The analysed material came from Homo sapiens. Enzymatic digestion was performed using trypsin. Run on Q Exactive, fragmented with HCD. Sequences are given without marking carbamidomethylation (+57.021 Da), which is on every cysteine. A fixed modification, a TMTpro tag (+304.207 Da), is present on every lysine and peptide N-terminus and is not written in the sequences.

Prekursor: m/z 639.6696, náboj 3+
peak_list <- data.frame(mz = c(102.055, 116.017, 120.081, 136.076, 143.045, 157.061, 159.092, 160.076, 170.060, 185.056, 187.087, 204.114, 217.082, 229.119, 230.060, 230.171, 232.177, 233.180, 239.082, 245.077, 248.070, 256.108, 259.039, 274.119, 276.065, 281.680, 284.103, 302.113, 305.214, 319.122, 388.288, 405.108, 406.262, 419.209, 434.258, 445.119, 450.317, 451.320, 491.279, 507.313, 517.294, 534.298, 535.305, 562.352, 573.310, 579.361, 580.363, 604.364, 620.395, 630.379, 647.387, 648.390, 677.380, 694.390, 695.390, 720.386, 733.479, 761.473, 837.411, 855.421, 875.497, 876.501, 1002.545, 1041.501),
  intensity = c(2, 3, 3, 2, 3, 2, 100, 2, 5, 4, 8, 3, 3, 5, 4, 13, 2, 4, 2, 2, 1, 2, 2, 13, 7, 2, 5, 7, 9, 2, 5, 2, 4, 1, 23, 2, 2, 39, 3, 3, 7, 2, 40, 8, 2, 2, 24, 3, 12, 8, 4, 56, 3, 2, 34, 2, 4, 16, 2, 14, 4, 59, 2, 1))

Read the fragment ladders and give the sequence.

The precursor ion at m/z 639.6696 carries charge 3+, so its neutral mass is 1915.987 Da.

From a start of water plus a proton (19.018), the y ions read from the C-terminal end:
y1 451.320: +432.302 = K(+304.21)
y2 580.363: +129.043 = E
y3 695.390: +115.027 = D
y4 855.421: +160.031 = C(+57.02)
y5 1041.501: +186.080 = W
Final y -> MH+: 875.49 = a stretch that the mass alone does not identify

From a start of one proton (1.007), the b ions read from the N-terminal end:
b1 434.258: +433.251 = E with the terminal +304.21
b2 535.305: +101.047 = T
b3 648.390: +113.085 = L/I
b4 761.473: +113.083 = L/I
b5 876.501: +115.028 = D

The matching sequence is ETLIDWCDEK, which has a calculated mass of 1915.985 Da. These steps cannot tell L from I.

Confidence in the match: 99%
Fragment annotation:
ion	m/z
Imm-E	102.055
Imm-W	159.092
DE-CO internal	217.082
ID internal	229.119
DE internal	245.077
CD-CO internal	248.070
DW-CO internal	274.119
CD internal	276.065
y2-H2O++	281.680
DW internal	302.113
whole tag	305.214
CDE internal	405.108
a1+	406.262
y4-H2O++	419.209
b1+	434.258
y1+	451.320
a2+	507.313
b2-H2O+	517.294
b2+	535.305
y2-H2O+	562.352
y2+	580.363
a3+	620.395
b3-H2O+	630.379
b3+	648.390
y3-H2O+	677.380
y3+	695.390
a4+	733.479
b4+	761.473
y4-H2O+	837.411
y4+	855.421
b5+	876.501
y5+	1041.501